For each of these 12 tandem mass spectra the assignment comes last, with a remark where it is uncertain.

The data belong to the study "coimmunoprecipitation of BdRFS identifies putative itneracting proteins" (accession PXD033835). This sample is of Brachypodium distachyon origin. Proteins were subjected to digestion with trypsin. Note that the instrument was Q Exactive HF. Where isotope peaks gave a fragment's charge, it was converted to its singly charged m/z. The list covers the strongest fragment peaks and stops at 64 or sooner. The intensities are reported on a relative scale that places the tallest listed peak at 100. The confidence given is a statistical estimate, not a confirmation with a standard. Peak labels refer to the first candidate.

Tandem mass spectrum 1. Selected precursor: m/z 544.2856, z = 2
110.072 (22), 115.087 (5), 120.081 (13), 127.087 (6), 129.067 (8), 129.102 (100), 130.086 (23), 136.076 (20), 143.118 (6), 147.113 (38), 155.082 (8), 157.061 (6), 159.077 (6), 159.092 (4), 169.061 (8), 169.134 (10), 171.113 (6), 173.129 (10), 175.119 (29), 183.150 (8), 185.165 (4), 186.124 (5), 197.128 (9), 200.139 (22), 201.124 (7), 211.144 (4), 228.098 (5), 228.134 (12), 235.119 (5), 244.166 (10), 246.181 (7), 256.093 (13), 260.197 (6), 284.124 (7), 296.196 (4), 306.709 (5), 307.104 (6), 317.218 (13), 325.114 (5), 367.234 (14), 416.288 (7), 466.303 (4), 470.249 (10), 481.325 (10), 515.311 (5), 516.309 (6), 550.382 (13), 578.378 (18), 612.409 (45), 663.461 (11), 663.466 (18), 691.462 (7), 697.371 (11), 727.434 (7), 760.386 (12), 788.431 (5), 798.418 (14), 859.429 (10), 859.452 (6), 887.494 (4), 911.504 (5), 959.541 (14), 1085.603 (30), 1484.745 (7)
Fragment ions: [(147.113, "y1"), (246.181, "y2"), (317.218, "y3"), (416.288, "y4"), (612.409, "y6"), (306.709, "y6++"), (727.434, "y7"), (129.102, "y1-H2O"), (130.086, "y1-NH3"), (169.061, "b2-H2O"), (256.093, "b3-H2O"), (159.077, "a2"), (296.196, "internal PVV"), (367.234, "internal PVVA"), (466.303, "internal PVVAV")]
Candidate: EGSSDPVVAVK
Assignment confidence: 0.98
Alternatives: n/a
Modifications: none | Monoisotopic mass: 1086.5557 Da | Precursor error: +0.9 ppm | Backbone bonds with an ion: 6 of 10 | Residues whose order the peaks leave open: E1-S4, P6-V7

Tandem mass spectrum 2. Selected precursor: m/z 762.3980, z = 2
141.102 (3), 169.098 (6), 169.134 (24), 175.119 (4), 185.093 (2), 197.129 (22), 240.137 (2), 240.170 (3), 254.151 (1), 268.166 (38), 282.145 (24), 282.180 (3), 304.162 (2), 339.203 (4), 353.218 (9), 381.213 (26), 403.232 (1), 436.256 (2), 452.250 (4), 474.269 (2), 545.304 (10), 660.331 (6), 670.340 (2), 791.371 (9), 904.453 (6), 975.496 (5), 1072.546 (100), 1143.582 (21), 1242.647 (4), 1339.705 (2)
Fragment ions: nothing assigned
Candidate: unknown

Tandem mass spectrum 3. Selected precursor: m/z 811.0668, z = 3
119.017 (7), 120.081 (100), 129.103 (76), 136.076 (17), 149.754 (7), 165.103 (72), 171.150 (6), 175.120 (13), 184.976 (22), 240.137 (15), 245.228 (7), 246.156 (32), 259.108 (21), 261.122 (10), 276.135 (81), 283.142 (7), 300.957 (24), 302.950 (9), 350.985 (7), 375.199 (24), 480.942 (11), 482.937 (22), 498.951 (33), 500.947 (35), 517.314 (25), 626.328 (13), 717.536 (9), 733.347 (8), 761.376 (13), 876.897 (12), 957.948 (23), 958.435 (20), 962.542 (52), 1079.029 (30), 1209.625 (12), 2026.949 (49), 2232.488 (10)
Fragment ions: [(175.120, "y1"), (246.156, "y2"), (375.199, "y3"), (957.948, "y16++"), (276.135, "b2"), (517.314, "b4"), (259.108, "b2-NH3"), (120.081, "imm F"), (136.076, "imm Y")]
Candidate: FQKLYDDLTTGFRNLEDEAR
Assignment confidence: 0.90
Alternatives: n/a
Modifications: none | Monoisotopic mass: 2430.1816 Da | Precursor error: -1.2 ppm | Backbone bonds with an ion: 5 of 19 | Residues whose order the peaks leave open: F1-Q2, K3-L4, Y5-D17

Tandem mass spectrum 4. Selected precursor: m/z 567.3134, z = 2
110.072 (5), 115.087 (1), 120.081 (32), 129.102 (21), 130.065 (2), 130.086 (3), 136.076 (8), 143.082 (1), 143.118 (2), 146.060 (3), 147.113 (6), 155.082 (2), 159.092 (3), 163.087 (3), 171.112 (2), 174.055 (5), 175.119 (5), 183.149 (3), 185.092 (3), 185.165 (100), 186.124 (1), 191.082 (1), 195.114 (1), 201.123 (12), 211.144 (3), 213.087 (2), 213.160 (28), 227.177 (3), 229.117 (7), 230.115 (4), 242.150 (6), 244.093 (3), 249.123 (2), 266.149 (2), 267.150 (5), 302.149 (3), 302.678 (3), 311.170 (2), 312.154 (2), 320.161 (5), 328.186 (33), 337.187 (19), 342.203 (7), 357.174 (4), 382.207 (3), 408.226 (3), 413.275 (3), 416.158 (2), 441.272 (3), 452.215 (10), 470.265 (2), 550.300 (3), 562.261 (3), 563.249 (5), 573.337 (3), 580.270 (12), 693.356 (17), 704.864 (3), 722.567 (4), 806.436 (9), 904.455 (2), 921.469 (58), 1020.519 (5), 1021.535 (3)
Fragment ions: [(147.113, "y1"), (408.226, "y3"), (806.436, "y7"), (921.469, "y8"), (1020.519, "y9"), (213.160, "b2"), (328.186, "b3"), (129.102, "y1-H2O"), (130.086, "y1-NH3"), (904.455, "y8-NH3"), (185.165, "a2"), (183.149, "internal LP-CO"), (201.123, "internal SL"), (211.144, "internal LP"), (120.081, "imm F")]
Candidate: IVDTSLPFNK
Assignment confidence: 0.60
Alternatives: another sequence or form (prob. 0.40)

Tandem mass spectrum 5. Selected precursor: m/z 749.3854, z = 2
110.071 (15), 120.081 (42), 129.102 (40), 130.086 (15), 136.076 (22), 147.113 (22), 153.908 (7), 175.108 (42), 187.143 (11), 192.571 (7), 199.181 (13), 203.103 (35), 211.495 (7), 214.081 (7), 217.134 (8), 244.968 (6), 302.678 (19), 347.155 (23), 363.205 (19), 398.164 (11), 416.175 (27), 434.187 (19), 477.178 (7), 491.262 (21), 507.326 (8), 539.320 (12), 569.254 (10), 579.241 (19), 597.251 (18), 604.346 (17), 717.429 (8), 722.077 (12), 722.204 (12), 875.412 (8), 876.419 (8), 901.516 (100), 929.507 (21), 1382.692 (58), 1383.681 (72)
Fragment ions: nothing assigned
Candidate: not identified

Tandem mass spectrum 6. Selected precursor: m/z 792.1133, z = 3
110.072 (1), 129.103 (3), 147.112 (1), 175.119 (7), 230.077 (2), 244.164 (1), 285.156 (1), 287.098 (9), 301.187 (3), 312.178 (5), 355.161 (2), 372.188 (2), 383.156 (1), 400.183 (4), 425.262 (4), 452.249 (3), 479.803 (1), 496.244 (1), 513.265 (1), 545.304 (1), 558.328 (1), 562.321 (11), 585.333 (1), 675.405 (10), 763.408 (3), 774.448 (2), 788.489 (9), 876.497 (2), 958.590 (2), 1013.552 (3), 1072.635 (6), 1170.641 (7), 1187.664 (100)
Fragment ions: nothing assigned
Candidate: unidentified

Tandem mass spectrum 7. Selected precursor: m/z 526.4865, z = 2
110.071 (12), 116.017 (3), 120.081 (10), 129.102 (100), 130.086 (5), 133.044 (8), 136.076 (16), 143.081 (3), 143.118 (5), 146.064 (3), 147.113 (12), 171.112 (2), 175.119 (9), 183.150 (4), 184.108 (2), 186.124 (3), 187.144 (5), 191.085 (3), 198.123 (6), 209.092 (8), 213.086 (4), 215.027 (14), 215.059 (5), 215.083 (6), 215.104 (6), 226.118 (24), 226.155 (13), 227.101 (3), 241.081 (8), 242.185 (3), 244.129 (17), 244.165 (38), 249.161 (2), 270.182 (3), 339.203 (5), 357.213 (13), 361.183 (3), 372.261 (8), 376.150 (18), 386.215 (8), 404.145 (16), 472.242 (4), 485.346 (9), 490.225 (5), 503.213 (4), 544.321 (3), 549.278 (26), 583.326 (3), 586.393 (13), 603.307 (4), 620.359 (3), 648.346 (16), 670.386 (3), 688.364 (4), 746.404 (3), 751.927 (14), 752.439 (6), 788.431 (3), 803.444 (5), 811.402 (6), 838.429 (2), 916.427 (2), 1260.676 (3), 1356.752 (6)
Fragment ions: nothing assigned
Candidate: none found

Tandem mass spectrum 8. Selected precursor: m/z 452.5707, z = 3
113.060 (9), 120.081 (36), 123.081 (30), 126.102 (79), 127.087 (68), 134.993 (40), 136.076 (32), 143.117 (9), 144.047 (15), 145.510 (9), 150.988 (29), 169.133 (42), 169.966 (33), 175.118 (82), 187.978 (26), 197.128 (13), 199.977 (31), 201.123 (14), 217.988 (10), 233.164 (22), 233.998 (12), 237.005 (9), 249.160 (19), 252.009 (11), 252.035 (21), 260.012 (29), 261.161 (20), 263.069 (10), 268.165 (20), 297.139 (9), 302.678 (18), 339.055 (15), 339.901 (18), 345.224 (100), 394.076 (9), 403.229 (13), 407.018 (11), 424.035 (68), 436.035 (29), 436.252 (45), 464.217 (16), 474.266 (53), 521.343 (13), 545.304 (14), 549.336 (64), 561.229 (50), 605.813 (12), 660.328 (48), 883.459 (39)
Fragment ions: nothing assigned
Candidate: unknown

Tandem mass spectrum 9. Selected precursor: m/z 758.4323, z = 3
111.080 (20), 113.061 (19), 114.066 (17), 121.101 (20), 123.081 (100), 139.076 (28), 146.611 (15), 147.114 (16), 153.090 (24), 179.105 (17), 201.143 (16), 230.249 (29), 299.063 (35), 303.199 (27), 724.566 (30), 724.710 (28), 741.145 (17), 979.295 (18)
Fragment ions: nothing assigned
Candidate: no reliable match

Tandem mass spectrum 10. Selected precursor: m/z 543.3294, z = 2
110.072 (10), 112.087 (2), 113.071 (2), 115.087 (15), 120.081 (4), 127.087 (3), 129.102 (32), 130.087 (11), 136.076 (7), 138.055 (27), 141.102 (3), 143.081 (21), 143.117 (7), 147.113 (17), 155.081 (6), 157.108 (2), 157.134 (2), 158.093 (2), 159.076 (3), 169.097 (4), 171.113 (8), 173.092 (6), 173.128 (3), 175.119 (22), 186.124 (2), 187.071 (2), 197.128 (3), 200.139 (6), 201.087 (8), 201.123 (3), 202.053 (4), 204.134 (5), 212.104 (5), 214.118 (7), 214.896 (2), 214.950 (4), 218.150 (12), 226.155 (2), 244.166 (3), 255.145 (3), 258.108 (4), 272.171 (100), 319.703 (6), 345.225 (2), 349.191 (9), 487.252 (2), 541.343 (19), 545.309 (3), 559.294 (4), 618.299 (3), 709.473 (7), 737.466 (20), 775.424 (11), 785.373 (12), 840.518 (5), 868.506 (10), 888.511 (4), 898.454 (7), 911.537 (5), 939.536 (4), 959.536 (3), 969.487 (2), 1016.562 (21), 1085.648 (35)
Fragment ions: [(147.113, "y1"), (218.150, "y2"), (349.191, "y3"), (545.309, "y5"), (541.343, "b5"), (319.703, "b6++"), (737.466, "b7"), (868.506, "b8"), (939.536, "b9"), (129.102, "y1-H2O"), (130.087, "y1-NH3"), (200.139, "y2-H2O"), (201.123, "y2-NH3"), (911.537, "y9-H2O"), (709.473, "a7"), (1085.648, "parent"), (112.087, "imm R-NH3")]
Candidate: RAVTIPVMAK
Assignment confidence: 0.80
Alternatives: another sequence or form (prob. 0.20)

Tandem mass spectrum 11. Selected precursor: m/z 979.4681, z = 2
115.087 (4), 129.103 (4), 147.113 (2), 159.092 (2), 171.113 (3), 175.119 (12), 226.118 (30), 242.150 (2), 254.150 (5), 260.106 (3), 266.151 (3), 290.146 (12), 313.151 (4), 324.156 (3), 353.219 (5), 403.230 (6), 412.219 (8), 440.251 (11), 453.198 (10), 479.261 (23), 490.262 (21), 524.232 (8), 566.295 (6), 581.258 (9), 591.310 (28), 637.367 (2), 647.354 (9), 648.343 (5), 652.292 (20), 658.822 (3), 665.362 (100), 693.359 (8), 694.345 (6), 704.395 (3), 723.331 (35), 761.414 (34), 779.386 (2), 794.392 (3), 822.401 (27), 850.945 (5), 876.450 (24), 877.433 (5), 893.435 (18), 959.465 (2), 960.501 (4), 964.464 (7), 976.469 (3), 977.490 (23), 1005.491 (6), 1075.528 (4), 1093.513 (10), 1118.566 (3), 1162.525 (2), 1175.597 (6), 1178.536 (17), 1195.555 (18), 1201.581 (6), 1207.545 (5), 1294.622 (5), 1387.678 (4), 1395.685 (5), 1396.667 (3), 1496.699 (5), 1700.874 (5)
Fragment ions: [(175.119, "y1"), (581.258, "y5"), (652.292, "y6"), (723.331, "y7"), (794.392, "y8"), (1093.513, "b9"), (1178.536, "y12-H2O")]
Candidate: (ac)-MAPTYRPYAAAAAEYGGR
Assignment confidence: 0.60
Alternatives: another sequence or form (prob. 0.40)

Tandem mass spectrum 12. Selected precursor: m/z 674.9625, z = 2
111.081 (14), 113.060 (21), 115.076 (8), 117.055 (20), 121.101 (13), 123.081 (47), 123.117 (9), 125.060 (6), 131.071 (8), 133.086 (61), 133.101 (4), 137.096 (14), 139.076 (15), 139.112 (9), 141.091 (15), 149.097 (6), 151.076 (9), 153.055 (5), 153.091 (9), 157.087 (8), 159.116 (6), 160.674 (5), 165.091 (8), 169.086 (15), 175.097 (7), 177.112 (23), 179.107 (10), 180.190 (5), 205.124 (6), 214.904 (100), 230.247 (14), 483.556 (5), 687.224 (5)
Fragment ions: nothing assigned
Candidate: unassigned